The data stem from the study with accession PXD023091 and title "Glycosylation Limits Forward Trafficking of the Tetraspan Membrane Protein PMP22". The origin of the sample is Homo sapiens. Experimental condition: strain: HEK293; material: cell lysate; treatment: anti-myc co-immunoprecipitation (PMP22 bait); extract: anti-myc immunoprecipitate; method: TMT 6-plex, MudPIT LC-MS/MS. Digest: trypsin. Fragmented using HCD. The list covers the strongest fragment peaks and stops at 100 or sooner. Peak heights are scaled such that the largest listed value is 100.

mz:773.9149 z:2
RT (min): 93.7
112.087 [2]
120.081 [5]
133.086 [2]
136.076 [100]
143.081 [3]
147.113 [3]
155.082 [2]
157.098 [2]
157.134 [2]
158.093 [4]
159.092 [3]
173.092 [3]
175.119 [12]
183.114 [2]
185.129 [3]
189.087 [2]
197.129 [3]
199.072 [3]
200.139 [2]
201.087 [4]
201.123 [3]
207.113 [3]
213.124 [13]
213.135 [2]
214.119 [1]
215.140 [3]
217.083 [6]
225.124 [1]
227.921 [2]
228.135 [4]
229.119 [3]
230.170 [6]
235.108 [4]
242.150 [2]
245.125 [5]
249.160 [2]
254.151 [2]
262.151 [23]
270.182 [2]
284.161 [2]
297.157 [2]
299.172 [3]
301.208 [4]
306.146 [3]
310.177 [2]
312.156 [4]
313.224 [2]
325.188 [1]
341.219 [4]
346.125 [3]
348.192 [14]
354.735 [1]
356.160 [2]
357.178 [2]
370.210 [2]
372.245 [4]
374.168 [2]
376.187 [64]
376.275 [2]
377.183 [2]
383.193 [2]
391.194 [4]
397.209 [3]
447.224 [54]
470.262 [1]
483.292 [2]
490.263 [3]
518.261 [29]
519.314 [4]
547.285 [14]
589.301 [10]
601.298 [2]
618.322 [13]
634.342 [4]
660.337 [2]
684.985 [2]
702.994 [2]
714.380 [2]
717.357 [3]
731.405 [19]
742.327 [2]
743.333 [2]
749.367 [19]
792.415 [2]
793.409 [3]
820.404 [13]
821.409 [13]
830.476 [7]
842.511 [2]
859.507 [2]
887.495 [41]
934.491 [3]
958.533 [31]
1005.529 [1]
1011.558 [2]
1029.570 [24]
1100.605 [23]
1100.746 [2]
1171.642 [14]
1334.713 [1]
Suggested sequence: (ac)-GLYAAAAGVLAGVESR, probability 99%
Chemical formula: C68H111N19O22; Monoisotopic mass: 1545.8151 Da; Explained intensity: 78%; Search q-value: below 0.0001; Protein match: 28S rRNA (cytosine-C(5))-methyltransferase (NSUN5, Q96P11); Residues: 2-17; Species: Homo sapiens; Observed mass: 1545.815 Da
Explained peaks:
* 112.087 = R-17 immonium
* 136.076 = Y immonium
* 143.081 = AA internal
* 157.098 = GV internal
* 158.093 = y1-17
* 175.119 = y1
* 185.129 = a2
* 189.087 = ES-28 internal
* 199.072 = ES-18 internal
* 201.123 = VE-28 internal
* 207.113 = YA-28 internal
* 213.124 = b2
* 214.119 = AAA internal
* 217.083 = ES internal
* 228.135 = AGV internal
* 229.119 = VE internal
* 235.108 = YA internal
* 242.150 = LAG internal
* 245.125 = y2-17
* 262.151 = y2
* 270.182 = GVL internal
* 299.172 = AAGV internal
* 306.146 = YAA internal
* 341.219 = AGVL internal
* 348.192 = a3
* 357.178 = AGVE internal
* 374.168 = y3-17
* 376.187 = b3
* 377.183 = YAAA internal
* 391.194 = y3
* 447.224 = b4
* 490.263 = y4
* 518.261 = b5
* 547.285 = y5
* 589.301 = b6
* 601.298 = y6-17
* 618.322 = y6
* 660.337 = b7
* 714.380 = y7-17
* 717.357 = b8
* 731.405 = y7
* 830.476 = y8
* 887.495 = y9
* 958.533 = y10
* 1011.558 = y11-18
* 1029.570 = y11
* 1100.605 = y12
* 1171.642 = y13
* 1334.713 = y14